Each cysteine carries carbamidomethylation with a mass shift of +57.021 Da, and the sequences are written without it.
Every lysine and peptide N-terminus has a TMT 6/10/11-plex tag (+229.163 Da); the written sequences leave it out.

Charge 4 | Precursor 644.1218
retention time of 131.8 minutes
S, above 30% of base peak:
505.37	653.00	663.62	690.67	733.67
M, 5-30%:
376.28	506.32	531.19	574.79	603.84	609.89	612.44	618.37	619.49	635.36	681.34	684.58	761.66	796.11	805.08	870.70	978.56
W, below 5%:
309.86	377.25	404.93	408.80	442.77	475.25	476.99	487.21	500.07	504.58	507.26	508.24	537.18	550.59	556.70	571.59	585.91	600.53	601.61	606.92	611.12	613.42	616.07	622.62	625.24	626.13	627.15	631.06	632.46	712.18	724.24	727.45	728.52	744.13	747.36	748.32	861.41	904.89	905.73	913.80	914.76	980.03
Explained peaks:
376.28 → y1
505.37 → y2
618.37 → y3
747.36 → y4
681.34 → y10(2+)
663.62 → b7(2+)
712.18 → b8(2+)
761.66 → b9(2+)
805.08 → b10(2+)
870.70 → b11(2+)
609.89 → b12(3+)
978.56 → b13(2+)
653.00 → b13(3+)
690.67 → b14(3+)
733.67 → b15(3+)
603.84 → b12-18(3+)
377.25 → y1 13C
506.32 → y2 13C
619.49 → y3 13C
748.32 → y4 13C
Candidates:
* LKDHM[+15.9949]LIPVSMSELEK (99%)
Mods: oxidation on M5
Error: +0.2 ppm
Backbone bonds with an ion: 10 of 15
Neutral mass: 2572.458 Da
Residues the ladder does not order: L1-L6

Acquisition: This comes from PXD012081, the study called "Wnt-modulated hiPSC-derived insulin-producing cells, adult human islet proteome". organism=Homo sapiens. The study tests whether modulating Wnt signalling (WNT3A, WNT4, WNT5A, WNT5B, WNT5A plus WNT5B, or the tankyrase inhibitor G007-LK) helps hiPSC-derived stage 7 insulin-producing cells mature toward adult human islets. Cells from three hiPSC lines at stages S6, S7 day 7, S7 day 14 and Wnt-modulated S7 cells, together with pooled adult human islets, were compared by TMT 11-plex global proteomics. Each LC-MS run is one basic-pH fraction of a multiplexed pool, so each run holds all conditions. Sample conditions: run type: fraction series; material: hiPSC-derived pancreatic endocrine cells and adult pancreatic islets (mixed in TMT pool); extract: basic pH reversed-phase peptide fraction. The sample was digested using trypsin. The measurements used Orbitrap Fusion as the mass spectrometer and CID for fragmentation. Fragment m/z values are accurate only to about 0.5.